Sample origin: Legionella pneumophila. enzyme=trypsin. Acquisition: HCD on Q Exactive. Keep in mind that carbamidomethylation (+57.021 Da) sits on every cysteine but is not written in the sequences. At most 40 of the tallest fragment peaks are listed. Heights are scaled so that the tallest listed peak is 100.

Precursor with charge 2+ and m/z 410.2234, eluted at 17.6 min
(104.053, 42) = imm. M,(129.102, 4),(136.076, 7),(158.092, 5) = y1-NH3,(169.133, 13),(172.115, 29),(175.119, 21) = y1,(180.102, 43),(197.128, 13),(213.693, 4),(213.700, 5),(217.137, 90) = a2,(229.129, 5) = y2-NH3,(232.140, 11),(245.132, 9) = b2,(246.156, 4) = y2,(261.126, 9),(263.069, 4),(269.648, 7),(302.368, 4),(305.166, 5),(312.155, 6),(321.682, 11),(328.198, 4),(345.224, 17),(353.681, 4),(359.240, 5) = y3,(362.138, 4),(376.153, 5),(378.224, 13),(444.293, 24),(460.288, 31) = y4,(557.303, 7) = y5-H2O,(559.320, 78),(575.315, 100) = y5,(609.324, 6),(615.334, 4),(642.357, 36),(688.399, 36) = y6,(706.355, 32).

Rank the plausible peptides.
MLDTIAR
Assignment confidence: 99%

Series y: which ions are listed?
y1, y2, y3, y4, y5 and y6.